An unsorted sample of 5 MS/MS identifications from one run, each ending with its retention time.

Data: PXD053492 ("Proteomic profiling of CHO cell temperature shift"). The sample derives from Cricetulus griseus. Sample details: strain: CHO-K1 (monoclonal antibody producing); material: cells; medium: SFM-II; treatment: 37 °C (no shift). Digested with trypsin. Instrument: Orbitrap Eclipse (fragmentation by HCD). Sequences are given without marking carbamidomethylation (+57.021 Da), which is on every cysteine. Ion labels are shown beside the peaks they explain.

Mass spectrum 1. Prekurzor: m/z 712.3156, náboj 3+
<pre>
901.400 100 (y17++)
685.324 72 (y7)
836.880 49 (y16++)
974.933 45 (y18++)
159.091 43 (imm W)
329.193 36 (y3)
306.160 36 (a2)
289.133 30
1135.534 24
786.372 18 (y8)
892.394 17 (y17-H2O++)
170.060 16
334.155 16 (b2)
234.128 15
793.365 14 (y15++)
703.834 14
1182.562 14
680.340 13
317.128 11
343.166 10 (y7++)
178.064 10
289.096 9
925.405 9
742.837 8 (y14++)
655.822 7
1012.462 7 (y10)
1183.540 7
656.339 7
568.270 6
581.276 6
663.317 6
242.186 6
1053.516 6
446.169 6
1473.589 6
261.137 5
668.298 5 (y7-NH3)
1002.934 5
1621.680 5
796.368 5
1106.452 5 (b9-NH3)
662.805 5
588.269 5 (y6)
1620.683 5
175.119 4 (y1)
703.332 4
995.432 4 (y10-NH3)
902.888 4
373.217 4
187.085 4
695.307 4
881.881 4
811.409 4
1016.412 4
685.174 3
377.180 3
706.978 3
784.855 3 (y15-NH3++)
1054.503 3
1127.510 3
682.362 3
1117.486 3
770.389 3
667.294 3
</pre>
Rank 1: WFESTDSRNPETPSGDGPR (99%)
Recorded at 54.7 min

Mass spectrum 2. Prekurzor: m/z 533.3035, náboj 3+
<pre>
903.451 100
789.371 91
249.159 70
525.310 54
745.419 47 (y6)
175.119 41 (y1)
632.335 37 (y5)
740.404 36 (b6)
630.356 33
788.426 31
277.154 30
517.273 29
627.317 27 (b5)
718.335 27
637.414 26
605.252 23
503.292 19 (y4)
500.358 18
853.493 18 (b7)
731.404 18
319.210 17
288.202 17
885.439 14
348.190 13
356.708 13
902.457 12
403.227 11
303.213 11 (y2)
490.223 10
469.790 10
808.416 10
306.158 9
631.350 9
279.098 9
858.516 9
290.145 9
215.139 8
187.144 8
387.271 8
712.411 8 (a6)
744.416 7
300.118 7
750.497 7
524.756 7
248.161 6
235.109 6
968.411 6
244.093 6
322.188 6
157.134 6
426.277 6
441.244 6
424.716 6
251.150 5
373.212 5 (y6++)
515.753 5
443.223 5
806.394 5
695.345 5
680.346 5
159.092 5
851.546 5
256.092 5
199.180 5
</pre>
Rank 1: QRVENLLLEAEKR (99%)
Recorded at 57.7 min

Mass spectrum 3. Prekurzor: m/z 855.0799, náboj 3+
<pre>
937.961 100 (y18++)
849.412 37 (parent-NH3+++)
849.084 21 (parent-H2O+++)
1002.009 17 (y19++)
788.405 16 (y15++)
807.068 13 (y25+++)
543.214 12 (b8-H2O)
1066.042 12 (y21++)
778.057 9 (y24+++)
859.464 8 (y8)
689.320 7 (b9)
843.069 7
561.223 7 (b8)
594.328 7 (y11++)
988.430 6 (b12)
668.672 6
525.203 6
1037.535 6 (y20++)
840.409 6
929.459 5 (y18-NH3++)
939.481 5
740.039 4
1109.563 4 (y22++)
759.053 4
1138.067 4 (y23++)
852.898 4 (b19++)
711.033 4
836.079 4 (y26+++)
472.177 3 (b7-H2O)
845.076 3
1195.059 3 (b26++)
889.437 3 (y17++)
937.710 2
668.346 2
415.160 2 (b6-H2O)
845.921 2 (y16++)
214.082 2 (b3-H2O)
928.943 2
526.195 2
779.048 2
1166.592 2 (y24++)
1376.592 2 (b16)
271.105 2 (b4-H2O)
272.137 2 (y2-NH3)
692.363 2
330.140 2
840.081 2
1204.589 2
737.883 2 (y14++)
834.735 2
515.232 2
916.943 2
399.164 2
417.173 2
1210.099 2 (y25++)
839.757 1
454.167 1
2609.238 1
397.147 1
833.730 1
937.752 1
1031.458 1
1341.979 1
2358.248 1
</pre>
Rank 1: GSSGGSGAKPSDTASEATRPATSTLNR (99%)
Recorded at 36.4 min

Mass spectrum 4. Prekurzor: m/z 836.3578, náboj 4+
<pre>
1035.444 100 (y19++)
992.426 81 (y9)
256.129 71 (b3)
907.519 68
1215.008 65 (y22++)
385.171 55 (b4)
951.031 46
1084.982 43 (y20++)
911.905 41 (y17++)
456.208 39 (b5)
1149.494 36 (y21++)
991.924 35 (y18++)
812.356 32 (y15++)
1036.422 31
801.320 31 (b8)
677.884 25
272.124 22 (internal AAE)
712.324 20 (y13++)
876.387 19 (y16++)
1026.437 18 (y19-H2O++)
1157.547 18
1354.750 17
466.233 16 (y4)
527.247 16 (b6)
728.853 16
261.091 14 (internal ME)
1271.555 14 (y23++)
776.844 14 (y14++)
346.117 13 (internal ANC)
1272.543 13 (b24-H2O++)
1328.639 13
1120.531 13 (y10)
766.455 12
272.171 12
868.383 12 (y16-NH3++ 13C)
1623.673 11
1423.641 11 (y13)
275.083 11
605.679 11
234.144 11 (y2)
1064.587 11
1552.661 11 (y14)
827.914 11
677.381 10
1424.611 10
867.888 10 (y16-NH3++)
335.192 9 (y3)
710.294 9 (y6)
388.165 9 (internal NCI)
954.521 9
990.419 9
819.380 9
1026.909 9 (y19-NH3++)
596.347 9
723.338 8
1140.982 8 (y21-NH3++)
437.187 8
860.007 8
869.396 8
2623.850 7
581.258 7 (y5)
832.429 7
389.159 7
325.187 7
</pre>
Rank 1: (+42.01)-AAAEAANCIMEVSCAQAESSEKPNAEDMTSK (99%)
Recorded at 104.0 min

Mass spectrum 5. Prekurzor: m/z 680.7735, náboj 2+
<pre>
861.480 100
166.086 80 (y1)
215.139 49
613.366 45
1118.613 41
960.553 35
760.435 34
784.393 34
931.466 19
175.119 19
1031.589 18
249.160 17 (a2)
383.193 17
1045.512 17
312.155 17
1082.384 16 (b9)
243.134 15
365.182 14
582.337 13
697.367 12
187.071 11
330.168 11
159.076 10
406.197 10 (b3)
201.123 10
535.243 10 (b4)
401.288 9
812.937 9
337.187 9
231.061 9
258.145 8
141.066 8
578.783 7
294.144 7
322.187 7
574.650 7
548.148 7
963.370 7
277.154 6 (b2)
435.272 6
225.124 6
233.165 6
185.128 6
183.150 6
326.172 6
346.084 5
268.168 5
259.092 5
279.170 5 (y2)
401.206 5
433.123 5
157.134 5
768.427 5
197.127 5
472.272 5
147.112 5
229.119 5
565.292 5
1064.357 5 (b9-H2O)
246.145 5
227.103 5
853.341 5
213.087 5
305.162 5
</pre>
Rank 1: YLEESDDDDLF (99%)
Probably mixed in: ELSAVTFPDIIR/2 at m/z 680.87, with y1 175.12, b2 243.13, b3 330.17, b4 401.21, y3 401.29, y5 613.37, y6 760.44, y7 861.48, y8 960.55, y9 1031.59, y10 1118.61
Recorded at 105.4 min